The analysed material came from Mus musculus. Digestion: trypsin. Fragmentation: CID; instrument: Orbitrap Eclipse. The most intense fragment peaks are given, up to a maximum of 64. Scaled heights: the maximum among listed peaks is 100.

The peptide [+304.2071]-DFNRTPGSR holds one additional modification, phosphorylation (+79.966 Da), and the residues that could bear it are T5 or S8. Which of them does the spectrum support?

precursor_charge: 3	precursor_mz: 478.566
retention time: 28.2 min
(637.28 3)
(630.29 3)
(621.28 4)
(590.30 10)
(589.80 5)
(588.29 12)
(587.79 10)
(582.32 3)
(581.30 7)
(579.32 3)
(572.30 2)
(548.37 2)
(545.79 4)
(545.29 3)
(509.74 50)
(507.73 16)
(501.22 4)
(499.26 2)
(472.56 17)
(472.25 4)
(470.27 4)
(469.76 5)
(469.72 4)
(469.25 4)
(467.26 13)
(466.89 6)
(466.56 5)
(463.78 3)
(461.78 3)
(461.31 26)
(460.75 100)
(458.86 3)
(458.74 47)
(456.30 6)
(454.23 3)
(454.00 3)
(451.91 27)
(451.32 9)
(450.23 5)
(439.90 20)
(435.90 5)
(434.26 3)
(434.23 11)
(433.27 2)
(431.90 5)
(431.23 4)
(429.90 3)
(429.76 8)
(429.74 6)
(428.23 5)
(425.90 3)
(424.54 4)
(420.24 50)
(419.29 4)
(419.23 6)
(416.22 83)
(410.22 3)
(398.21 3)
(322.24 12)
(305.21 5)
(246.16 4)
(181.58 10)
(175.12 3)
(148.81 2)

T5 bears the modification, and the peptide is [+304.2071]-DFNRT[+79.9663]PGSR. A modification at T5 accounts for y4 at 416.22 and b5^2 at 509.74, whereas one at S8 does not.

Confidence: highly likely
Explained peaks:
y1 175.12
cleaved tag 305.21
y4-18 398.21
b4-18^2 410.22
y4 416.22
b4^2 419.23
b1 420.24
y8-98^2 458.74
b5-98^2 460.75
prec-18^3 472.56
y5-98 499.26
b5-17^2 501.22
y8^2 507.73
b5^2 509.74
b8-98^2 581.30
b8-18^2 621.28
b8^2 630.29